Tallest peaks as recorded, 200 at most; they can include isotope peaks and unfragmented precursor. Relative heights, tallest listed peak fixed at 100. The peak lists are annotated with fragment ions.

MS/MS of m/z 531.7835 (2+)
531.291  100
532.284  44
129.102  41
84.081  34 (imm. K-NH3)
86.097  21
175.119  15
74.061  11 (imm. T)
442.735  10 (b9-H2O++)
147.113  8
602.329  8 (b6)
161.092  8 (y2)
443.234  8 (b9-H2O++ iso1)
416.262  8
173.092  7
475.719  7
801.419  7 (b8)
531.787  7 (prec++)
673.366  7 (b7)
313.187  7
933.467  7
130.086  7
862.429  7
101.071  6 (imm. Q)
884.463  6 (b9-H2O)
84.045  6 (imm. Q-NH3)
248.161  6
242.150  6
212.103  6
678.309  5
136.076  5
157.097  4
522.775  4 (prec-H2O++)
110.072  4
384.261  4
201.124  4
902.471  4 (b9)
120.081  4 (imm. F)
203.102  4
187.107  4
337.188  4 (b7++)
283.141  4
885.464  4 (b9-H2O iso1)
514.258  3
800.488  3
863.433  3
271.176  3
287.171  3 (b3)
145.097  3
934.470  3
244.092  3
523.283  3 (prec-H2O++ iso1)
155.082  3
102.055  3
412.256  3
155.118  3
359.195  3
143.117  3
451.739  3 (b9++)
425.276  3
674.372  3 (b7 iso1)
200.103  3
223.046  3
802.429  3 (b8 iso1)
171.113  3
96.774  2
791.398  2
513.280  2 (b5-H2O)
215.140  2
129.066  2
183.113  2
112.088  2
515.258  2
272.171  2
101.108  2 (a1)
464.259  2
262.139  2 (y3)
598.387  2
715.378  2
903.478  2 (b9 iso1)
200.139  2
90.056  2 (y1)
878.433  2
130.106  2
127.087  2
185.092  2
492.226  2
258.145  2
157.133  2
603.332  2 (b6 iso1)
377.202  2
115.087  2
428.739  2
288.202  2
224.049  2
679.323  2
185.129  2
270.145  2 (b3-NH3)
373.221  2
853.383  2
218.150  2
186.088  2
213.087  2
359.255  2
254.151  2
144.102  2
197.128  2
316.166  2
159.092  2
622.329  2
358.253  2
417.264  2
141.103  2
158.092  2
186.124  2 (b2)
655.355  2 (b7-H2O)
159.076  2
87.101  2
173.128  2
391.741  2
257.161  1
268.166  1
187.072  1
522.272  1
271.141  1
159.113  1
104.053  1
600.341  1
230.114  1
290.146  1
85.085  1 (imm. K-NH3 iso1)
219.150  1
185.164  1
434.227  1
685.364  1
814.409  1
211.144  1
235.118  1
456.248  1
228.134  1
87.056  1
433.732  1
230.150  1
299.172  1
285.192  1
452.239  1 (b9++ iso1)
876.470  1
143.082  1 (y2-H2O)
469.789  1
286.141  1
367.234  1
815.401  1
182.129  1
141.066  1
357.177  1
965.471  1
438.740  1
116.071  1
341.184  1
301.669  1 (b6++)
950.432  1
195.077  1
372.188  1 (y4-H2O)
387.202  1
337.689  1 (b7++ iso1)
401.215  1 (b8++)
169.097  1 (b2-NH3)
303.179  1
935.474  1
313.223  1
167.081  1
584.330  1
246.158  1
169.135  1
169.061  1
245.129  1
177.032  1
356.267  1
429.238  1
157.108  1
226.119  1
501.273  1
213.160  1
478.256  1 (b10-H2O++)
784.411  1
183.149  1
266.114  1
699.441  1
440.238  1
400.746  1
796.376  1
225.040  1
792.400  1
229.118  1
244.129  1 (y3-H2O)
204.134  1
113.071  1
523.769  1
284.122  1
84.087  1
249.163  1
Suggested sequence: KGTPFAAQTAA
Confidence in the match: confident
Chemical formula: C47H75N13O15
Matched intensity: 25%
Bond coverage: 7 of 10
Measured neutral mass: 1061.552 Da
Peptide ends: one end was not made by the enzyme

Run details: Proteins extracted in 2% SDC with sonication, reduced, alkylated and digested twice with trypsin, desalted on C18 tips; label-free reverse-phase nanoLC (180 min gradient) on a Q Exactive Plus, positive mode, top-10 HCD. Recorded for this sample: organism: Synechococcus; treatment: cyanophage infection. Enzyme: trypsin. Fragmentation by HCD.